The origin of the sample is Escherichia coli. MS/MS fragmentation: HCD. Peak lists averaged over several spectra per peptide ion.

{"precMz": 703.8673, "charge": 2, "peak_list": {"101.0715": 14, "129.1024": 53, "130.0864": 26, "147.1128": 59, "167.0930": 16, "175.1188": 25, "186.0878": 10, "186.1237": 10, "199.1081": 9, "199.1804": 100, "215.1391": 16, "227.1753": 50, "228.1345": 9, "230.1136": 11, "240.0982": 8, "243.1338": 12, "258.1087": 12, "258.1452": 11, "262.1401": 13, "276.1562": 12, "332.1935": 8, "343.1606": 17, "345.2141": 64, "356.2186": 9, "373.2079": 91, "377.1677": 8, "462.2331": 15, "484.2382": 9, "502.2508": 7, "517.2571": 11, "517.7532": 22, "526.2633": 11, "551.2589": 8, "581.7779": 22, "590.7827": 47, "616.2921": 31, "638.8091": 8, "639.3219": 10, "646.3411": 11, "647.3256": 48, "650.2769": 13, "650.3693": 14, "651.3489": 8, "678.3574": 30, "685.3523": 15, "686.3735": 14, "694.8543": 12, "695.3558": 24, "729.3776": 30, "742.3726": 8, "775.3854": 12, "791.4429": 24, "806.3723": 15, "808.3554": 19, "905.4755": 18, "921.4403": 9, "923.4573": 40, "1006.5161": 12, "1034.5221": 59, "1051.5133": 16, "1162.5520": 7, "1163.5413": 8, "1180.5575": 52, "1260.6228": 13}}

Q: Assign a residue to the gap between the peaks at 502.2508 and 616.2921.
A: Difference 114.0413, in line with asparagine (N) (residue mass 114.0429).

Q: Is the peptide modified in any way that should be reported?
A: Yes, the peptide has carbamidomethylation on H5.

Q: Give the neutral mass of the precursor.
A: 1405.720 Da, from (m/z − 1.00728) × 2.

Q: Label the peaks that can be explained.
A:
| m/z | ion |
|---|---|
| 147.1128 | y1 +K |
| 276.1562 | y2 +E |
| 373.2079 | y3 +P |
| 502.2508 | y4 +E |
| 616.2921 | y5 +N |
| 729.3776 | y6 +I |
| 923.4573 | y7 +H[+57.0215] |
| 462.2331 | y7²⁺ |
| 1051.5133 | y8 +Q |
| 526.2633 | y8²⁺ |
| 1180.5575 | y9 +E |
| 590.7827 | y9²⁺ |
| 647.3256 | y10²⁺ +I |
| 227.1753 | b2 +II |
| 356.2186 | b3 +E |
| 678.3574 | b5 +QH[+57.0215] |
| 791.4429 | b6 +I |
| 905.4755 | b7 +N |
| 1034.5221 | b8 +E |
| 1260.6228 | b10 +PE |
| 129.1024 | y1-H2O |
| 130.0864 | y1-NH3 |
| 258.1452 | y2-H2O |
| 484.2382 | y4-H2O |
| 517.2571 | y8-H2O²⁺ |
| 1162.5520 | y9-H2O |
| 1163.5413 | y9-NH3 |
| 581.7779 | y9-H2O²⁺ |
| 638.8091 | y10-NH3²⁺ |
| 199.1804 | a2 |
| 650.3693 | a5 |
| 695.3558 | prec-NH3²⁺ |
| 215.1391 | internal-IE-CO |
| 228.1345 | internal-IN |
| 230.1136 | internal-EQ-CO |
| 240.0982 | internal-EQ-H2O |
| 243.1338 | internal-IE |
| 258.1087 | internal-EQ |
| 551.2589 | internal-H[+57.0215]INE |
| 101.0715 | Imm-Q |
| 639.3219 | y10-NH3²⁺ 13C |

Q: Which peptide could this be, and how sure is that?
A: IIEQH[+57.0215]INEPEK (99%)

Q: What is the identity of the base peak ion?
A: Ion: a2. m/z: 199.1804. Corresponds to the first 2 residues (II), charge 1+, minus CO.

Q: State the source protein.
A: Tryptophan synthase alpha chain (trpA, P0A877), residues 240 to 250.

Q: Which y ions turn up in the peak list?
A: y1, y2, y3, y4, y5, y6, y7, y8, y9 and y10.

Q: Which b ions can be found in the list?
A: b2, b3, b5, b6, b7, b8 and b10.